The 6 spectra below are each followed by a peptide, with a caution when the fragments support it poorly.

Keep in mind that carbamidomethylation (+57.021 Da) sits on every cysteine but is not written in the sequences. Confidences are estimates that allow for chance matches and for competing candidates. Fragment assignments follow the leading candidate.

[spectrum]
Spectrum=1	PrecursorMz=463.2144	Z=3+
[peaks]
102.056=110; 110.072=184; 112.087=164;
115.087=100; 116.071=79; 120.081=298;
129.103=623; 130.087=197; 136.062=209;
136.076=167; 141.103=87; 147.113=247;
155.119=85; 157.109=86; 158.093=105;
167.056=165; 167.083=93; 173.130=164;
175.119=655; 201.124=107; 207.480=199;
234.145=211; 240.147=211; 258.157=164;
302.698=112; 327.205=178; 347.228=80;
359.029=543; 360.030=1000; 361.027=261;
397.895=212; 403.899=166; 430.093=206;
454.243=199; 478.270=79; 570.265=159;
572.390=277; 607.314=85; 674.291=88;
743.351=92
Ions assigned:
  147.113 y1
  234.145 y2
  347.228 y3
  478.270 y4
  607.314 y5
  258.157 b2
  129.103 y1-H2O
  130.087 y1-NH3
  240.147 b2-H2O
  570.265 b5-H3PO4
  102.056 immonium E
  112.087 immonium R-NH3
Candidate: RTS(+79.97)QDLEMLSK, probability 85% or RT(+79.97)SQDLEMLSK, probability 15%
The doubt is over which residue is modified.

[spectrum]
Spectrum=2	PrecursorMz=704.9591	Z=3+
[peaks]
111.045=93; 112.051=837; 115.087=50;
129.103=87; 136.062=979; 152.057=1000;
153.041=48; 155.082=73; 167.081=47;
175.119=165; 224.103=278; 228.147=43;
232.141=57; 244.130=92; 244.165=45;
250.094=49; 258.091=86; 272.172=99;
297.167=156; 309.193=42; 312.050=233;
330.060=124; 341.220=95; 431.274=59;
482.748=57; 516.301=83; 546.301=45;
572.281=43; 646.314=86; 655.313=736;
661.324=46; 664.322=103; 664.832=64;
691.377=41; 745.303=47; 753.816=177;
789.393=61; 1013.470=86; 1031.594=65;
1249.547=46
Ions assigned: no assignments
Candidate: none found

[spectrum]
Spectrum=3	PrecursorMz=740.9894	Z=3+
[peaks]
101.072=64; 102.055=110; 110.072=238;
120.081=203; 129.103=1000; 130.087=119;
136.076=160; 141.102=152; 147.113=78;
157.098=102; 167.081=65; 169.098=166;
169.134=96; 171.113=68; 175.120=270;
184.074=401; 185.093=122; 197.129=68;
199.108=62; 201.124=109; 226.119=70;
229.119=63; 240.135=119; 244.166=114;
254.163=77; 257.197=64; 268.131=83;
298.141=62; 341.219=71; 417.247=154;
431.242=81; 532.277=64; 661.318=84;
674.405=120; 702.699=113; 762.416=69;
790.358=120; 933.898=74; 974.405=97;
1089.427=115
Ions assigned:
  175.120 y1
  417.247 y3
  532.277 y4
  661.318 y5
  790.358 y6
  257.197 b2
  129.103 b2 2+
  974.405 y8-H3PO4
  1089.427 y9-H3PO4
  933.898 y15-H3PO4 2+
  201.124 int DI-CO
  229.119 int DI
  102.055 immonium E
  136.076 immonium Y
Candidate: KKYDIEEKDS(+79.97)DEEDLER, probability 99%

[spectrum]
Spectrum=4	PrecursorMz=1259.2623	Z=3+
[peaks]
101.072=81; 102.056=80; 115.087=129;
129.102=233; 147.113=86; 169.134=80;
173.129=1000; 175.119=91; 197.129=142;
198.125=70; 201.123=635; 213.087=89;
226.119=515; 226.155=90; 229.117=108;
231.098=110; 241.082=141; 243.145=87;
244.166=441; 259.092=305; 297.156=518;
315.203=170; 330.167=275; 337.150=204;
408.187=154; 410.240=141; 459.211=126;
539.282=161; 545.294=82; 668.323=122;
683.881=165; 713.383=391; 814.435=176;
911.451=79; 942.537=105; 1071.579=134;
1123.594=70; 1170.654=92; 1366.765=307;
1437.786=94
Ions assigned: no assignments
Candidate: no reliable match

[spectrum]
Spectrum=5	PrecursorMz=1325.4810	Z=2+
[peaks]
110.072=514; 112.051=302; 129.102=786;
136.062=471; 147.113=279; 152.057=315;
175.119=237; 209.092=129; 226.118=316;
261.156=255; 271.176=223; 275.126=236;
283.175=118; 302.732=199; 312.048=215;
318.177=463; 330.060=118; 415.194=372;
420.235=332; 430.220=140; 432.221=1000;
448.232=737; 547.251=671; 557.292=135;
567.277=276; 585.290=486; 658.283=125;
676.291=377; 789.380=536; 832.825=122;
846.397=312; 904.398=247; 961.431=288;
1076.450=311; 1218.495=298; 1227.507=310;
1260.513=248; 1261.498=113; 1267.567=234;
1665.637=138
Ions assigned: no assignments
Candidate: unassigned

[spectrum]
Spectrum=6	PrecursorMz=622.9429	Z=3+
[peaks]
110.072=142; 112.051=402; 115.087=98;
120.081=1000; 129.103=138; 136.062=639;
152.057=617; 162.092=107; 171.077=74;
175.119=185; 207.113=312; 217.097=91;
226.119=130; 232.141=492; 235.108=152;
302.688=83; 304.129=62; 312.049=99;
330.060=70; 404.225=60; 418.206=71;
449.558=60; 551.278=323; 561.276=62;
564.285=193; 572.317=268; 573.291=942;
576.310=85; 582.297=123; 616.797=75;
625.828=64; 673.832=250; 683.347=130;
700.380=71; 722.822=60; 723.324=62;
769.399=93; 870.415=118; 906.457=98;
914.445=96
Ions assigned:
  175.119 y1
  404.225 y4
  572.317 y6
  700.380 y7
  722.822 y13 2+
  235.108 b2
  683.347 y7-NH3
  769.399 y8-H3PO4
  906.457 y9-H3PO4
  561.276 y11-H3PO4 2+
  673.832 y13-H3PO4 2+
  217.097 b2-H2O
  304.129 b3-H2O
  207.113 a2
  110.072 immonium H
  120.081 immonium F
  723.324 y13 2+ isotope
Candidate: FSSTPQSQHS(+79.97)QPASAAR, probability 90% or FSSTPQS(+79.97)QHSQPASAAR, probability 5%
The doubt is over which residue is modified.

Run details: organism=Neurospora crassa. Measurements were performed with Q Exactive as the instrument.